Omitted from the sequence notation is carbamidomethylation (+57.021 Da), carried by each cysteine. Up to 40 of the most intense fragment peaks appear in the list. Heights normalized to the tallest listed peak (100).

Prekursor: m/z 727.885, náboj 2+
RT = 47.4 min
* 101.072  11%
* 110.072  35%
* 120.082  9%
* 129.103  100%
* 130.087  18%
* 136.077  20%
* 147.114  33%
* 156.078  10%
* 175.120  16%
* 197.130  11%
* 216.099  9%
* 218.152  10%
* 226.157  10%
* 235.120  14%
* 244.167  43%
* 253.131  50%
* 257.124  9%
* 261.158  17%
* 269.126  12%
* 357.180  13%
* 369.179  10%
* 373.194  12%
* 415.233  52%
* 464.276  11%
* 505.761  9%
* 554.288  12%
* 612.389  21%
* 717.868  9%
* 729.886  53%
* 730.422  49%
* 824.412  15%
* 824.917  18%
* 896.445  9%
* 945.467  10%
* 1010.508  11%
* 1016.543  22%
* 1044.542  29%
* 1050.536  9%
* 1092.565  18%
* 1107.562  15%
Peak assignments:
- 129.103: y(1)-H2O
- 244.167: y(2)
- 147.114: y(1)
- 136.077: immonium Y
- 1092.565: y(10)
- 130.087: y(1)-NH3
- 226.157: y(2)-H2O
- 120.082: immonium F
- 896.445: y(8)
Potential peptides:
  KSFPVTESYTAPK	fairly confident, 90%
Elemental formula: C67H103N15O21; Theoretical neutral mass: 1453.7453 Da; Observed mass: 1453.755 Da; Residues whose order the peaks leave open: K1-F3, P4-V5, T6-A11

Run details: The sample analysed here came from Candida albicans. Proteolysis: trypsin. Fragmentation: HCD; instrument: LTQ Orbitrap Elite.